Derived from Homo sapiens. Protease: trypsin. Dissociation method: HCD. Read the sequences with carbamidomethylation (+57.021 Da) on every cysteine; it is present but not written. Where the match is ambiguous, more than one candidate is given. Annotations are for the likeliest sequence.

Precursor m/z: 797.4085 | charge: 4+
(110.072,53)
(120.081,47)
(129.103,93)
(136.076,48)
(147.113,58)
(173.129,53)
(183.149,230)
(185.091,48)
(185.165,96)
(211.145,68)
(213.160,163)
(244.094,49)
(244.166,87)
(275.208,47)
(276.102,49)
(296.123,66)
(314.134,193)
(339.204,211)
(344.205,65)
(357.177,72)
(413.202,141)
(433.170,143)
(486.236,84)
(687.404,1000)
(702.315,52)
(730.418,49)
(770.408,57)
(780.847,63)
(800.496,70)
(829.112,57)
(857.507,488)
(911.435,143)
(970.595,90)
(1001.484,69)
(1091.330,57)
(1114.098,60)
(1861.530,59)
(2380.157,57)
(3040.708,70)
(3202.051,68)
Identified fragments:
y1: 147.113
y2: 275.208
y6: 687.404
y6++: 344.205
y7: 800.496
y8: 857.507
y9: 970.595
y23+++: 829.112
b3: 314.134
b6: 702.315
y1-H2O: 129.103
b3-H2O: 296.123
b17-H2O++: 911.435
int. PI-CO: 183.149
int. PS: 185.091
int. VL-CO: 185.165
int. PI: 211.145
int. VL: 213.160
int. AGD: 244.094
int. QM(ox): 276.102
int. PIQ: 339.204
int. PSEV: 413.202
int. PYGD: 433.170
int. PIQM(ox): 486.236
Imm-H: 110.072
Imm-F: 120.081
Imm-Y: 136.076
Match: TDPIQM(ox)PYGDVLIHAGDFTELGLPSEVKK
Est. probability: 0.90
Alternative assignments: nothing close
Chemical formula: C143H224N34O46S | Monoisotopic mass: 3185.5955 Da | Error: +3.0 ppm | Intensity explained: 82% | Bonds covered: 8 of 28 | From protein: Metallophosphoesterase domain-containing protein 1 (MPPED1, O15442) | Residues: 102-130 | Species: Homo sapiens | Neutral mass: 3185.605 Da